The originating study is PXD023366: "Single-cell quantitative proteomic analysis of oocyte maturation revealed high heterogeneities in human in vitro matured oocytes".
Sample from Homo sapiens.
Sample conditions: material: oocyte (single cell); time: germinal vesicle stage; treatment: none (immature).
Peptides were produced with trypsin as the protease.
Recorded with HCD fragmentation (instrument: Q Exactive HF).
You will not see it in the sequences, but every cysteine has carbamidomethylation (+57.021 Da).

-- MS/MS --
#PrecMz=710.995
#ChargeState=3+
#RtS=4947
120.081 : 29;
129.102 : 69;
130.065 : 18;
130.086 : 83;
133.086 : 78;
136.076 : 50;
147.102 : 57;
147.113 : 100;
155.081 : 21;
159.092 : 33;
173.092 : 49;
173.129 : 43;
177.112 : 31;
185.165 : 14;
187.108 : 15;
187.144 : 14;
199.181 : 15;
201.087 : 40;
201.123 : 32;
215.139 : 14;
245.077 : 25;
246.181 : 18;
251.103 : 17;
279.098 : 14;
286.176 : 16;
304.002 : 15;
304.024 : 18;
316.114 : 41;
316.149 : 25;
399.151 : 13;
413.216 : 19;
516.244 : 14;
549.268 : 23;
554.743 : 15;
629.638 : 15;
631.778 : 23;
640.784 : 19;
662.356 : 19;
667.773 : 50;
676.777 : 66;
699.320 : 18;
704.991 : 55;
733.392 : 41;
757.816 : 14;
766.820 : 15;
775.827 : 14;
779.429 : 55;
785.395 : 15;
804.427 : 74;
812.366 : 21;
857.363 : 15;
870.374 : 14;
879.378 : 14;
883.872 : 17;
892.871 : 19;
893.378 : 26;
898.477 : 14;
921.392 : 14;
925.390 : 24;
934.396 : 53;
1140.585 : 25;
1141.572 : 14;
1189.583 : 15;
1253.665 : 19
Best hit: EDATIWWPLSDPTYATVK with a calcium ion in place of two protons (+37.947 Da) (unlocalised)
Match confidence: tentative, 40%
Measured neutral mass: 2129.963 Da
Ions assigned: y1-H2O 129.102; y1-NH3 130.086; immonium Y 136.076; y1 147.113; immonium W 159.092; y4-NH3++ 201.123; b2 245.077; y2 246.181; int. ATI 286.176; b3 316.114; b4-H2O 399.151; y16+++ 629.638; y12-H2O++ 699.320; p-H2O+++ 704.991; y7 779.429